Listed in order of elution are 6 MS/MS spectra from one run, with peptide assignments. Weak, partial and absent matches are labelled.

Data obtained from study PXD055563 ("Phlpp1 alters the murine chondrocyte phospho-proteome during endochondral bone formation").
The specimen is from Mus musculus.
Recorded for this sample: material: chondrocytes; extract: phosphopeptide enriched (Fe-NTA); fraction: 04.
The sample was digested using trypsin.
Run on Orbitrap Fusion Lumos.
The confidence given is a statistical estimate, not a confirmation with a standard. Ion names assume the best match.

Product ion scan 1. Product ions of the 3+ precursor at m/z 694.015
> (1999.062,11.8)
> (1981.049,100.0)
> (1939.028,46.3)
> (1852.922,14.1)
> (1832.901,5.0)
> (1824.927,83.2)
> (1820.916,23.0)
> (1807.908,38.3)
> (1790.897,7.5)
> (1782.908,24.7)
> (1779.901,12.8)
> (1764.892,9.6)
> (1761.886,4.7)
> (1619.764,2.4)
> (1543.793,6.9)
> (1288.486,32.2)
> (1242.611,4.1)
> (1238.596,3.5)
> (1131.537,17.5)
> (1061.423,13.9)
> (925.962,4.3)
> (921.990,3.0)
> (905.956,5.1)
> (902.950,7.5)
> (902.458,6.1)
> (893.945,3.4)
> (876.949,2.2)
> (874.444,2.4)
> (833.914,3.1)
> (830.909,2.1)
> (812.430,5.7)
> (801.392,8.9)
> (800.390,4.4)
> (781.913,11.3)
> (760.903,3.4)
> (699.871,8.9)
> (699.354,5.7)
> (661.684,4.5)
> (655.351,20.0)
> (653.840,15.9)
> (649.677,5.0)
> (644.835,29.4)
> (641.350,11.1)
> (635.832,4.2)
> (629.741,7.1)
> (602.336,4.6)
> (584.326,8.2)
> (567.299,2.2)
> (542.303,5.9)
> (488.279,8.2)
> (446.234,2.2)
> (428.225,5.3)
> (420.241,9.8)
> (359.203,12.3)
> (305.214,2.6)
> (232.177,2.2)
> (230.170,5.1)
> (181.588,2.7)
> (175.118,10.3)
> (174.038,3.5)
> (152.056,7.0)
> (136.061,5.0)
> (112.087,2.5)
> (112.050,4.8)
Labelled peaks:
175.118: y1
359.203: y3
446.234: y4
602.336: y5
830.909: y12++
420.241: b1
428.225: y4-H2O
584.326: y5-H2O
699.354: y6-H2O
781.913: y12-H3PO4++
812.430: b10-H3PO4++
112.087: imm. R-NH3
305.214: intact tag
Candidates:
1) [TMTpro]-DAS[Phospho]SGK[TMTpro]EN[Deamidated]RSPSR	possible, 60%

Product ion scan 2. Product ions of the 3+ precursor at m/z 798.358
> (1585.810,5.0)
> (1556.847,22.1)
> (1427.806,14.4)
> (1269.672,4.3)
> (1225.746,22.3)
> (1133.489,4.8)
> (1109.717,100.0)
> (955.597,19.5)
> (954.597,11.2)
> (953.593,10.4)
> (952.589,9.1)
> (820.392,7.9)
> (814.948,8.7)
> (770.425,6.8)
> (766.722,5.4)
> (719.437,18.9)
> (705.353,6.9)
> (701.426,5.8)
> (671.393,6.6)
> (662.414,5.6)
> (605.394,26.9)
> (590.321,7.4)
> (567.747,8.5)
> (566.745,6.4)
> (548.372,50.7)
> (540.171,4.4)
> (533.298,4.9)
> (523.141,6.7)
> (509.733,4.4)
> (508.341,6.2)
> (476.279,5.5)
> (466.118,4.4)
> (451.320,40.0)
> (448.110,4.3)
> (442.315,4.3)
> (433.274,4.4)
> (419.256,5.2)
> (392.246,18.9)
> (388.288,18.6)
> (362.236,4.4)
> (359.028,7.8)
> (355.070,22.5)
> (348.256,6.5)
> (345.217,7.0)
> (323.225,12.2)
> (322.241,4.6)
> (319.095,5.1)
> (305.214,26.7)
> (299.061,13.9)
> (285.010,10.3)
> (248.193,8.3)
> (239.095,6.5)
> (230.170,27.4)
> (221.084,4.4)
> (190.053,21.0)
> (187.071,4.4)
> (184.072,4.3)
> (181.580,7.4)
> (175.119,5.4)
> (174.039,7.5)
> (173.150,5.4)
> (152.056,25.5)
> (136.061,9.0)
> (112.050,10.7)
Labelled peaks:
451.320: y1
548.372: y2
605.394: y3
662.414: y4
719.437: y5
362.236: b1
419.256: b2
476.279: b3
533.298: b4
590.321: b5
305.214: intact tag
Candidates:
1) [TMTpro]-GGGGGNNS[Phospho]EDAEDEGGGPK[TMTpro] with an M+1 precursor	probable, 90%
2) [TMTpro]-GGGGGN[Deamidated]NS[Phospho]EDAEDEGGGPK[TMTpro]	unlikely, 5%
Organism: Mus musculus

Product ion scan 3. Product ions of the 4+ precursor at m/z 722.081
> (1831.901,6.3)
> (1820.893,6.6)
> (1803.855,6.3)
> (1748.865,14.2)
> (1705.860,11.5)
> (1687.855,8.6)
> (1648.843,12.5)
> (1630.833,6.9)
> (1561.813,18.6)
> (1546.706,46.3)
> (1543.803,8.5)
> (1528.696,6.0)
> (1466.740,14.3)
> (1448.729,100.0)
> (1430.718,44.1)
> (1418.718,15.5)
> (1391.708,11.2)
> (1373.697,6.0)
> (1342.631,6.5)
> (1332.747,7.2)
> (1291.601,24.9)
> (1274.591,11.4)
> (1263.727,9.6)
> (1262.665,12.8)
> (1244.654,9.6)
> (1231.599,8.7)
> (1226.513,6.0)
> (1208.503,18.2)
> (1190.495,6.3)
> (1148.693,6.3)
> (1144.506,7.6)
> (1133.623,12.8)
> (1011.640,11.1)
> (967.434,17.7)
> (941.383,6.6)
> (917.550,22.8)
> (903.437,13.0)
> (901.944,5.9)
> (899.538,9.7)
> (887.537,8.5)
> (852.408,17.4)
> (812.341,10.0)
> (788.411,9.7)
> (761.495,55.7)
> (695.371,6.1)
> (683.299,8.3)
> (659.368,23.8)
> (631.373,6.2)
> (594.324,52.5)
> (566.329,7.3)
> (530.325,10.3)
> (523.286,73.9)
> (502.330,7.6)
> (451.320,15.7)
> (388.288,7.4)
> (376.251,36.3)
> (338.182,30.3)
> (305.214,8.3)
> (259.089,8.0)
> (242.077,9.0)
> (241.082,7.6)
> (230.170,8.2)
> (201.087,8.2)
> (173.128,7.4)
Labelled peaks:
451.320: y1
761.495: y4
1231.599: y8
1546.706: y11
1803.855: y14
376.251: b1
523.286: b2
594.324: b3
852.408: b5
967.434: b6
1226.513: b9
917.550: y6-H3PO4
1133.623: y8-H3PO4
1262.665: y9-H3PO4
1342.631: y9-H2O
1391.708: y10-H3PO4
1448.729: y11-H3PO4
1528.696: y11-H2O
1561.813: y12-H3PO4
1648.843: y13-H3PO4
1705.860: y14-H3PO4
1820.893: y15-H3PO4
530.325: b3-CH4SO
659.368: b4-CH4SO
788.411: b5-CH4SO
903.437: b6-CH4SO
1208.503: b9-H2O
566.329: a3
201.087: internal-AE
305.214: intact tag
Candidates:
1) [TMTpro]-AM[Oxidation]AEEDN[Deamidated]GSIGEETDS[Phospho]SPGRK[TMTpro]	probable, 90%
Organism: Mus musculus

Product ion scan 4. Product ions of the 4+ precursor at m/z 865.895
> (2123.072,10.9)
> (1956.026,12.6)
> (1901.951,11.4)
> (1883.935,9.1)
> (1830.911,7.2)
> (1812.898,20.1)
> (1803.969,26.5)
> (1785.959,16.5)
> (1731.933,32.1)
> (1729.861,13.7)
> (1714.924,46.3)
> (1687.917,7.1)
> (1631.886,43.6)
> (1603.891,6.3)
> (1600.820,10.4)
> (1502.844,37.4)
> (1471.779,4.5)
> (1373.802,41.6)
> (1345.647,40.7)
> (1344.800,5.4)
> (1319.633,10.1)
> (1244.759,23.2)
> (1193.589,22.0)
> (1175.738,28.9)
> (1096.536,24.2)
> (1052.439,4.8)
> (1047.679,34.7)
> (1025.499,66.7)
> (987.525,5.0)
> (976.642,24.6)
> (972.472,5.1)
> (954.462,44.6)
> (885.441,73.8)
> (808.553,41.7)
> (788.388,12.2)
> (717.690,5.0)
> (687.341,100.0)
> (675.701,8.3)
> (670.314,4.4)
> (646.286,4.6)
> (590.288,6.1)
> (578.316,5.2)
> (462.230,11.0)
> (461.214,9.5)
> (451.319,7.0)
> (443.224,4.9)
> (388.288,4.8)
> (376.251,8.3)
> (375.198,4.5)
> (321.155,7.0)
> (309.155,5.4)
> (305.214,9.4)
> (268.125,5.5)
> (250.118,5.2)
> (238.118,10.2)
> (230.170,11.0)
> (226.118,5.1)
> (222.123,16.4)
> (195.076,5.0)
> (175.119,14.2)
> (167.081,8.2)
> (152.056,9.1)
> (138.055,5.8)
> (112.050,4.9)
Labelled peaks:
175.119: y1
375.198: y3
462.230: y4
590.288: y5
687.341: y6
788.388: y7
885.441: y8
443.224: y8++
1052.439: y9
646.286: y12++
376.251: b1
808.553: b2
976.642: b4
1047.679: b5
1175.738: b6
1471.779: b8
1600.820: b9
1729.861: b10
1830.911: b11
1901.951: b12
670.314: y6-NH3
954.462: y9-H3PO4
1025.499: y10-H3PO4
1096.536: y11-H3PO4
1193.589: y12-H3PO4
1244.759: b7-H3PO4
1373.802: b8-H3PO4
1502.844: b9-H3PO4
1631.886: b10-H3PO4
1812.898: b11-H2O
1803.969: b12-H3PO4
1883.935: b12-H2O
226.118: internal-PQ
305.214: intact tag
Candidates:
1) [TMTpro]-AK[TMTpro]PAAQS[Phospho]EEETATS[Phospho]PAAS[Phospho]PTPQSAER	probable, 90%
2) [TMTpro]-AK[TMTpro]PAAQS[Phospho]EEETAT[Phospho]SPAAS[Phospho]PTPQSAER	unlikely, 5%
Organism: Mus musculus

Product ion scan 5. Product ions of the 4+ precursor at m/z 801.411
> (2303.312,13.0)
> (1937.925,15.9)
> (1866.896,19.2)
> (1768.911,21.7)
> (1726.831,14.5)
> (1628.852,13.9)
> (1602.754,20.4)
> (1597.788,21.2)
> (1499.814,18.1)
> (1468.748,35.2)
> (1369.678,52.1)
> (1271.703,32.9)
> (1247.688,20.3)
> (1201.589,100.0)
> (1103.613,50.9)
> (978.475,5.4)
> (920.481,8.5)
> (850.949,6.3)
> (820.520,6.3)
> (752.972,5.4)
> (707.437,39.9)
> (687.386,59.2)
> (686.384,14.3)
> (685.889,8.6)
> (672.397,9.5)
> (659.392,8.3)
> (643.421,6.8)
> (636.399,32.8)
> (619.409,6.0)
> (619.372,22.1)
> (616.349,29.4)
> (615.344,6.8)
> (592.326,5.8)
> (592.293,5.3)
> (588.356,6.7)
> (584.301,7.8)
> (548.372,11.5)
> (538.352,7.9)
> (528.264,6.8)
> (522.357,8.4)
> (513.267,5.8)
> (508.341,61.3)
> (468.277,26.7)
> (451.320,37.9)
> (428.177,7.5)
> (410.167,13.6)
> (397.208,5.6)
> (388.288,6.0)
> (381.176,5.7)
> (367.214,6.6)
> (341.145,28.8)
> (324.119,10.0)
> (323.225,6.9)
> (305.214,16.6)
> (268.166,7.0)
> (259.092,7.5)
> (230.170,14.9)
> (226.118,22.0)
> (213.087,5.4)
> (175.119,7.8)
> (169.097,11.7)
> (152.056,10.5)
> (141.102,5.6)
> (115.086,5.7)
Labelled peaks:
451.320: y1
508.341: y2
636.399: y3
707.437: y4
820.520: y5
1247.688: y9
1369.678: b10
1468.748: b11
1597.788: b12
1726.831: b13
978.475: b16++
619.372: y3-NH3
615.344: y9-H2O++
643.421: b3-H2O
1103.613: b8-H2O
1866.896: b15-H2O
1937.925: b16-H2O
341.145: internal-PQD
428.177: internal-PQDS
305.214: intact tag
Candidates:
1) [TMTpro]-RISSSSAQPC[Trioxidation]VEEASAPQDSLAQGK[TMTpro]	unlikely, 35%

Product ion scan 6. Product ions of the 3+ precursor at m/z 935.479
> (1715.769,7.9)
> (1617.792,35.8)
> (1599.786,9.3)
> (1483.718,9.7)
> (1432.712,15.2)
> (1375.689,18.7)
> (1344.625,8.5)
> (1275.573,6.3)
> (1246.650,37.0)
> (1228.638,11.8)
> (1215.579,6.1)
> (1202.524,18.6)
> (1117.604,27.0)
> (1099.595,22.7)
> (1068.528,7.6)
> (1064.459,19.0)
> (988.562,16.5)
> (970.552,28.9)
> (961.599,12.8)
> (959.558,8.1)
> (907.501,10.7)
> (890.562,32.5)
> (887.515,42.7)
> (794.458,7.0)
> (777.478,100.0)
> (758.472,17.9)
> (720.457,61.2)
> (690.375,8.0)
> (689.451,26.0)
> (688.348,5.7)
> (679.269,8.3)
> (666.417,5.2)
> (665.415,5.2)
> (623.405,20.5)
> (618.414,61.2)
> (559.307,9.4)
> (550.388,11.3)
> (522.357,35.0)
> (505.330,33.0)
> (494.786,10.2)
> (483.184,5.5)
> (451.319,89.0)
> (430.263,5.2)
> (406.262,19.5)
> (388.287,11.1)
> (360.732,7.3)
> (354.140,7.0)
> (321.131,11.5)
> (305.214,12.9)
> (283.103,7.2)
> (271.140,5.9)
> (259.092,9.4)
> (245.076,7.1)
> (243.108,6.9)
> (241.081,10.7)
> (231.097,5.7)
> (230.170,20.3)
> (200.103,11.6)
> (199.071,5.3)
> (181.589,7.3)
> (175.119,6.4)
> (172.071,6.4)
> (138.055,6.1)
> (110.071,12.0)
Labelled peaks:
451.319: y1
522.357: y2
623.405: y3
720.457: y4
360.732: y4++
777.478: y5
890.562: y6
961.599: y7
406.262: b1
505.330: b2
618.414: b3
689.451: b4
1215.579: b8
1344.625: b9
1715.769: b13
758.472: b5-H3PO4
887.515: b6-H3PO4
988.562: b7-H3PO4
1068.528: b7-H2O
1117.604: b8-H3PO4
1246.650: b9-H3PO4
1375.689: b10-H3PO4
1432.712: b11-H3PO4
1617.792: b13-H3PO4
172.071: internal-GN
200.103: internal-AQ
231.097: internal-ET
241.081: internal-EE-H2O
243.108: internal-GNA
259.092: internal-EE
271.140: internal-AQA
305.214: intact tag
Candidates:
1) [TMTpro]-TVLAS[Phospho]ETEEEGNAQALGPTAK[TMTpro]	confident, 99%
Organism: Mus musculus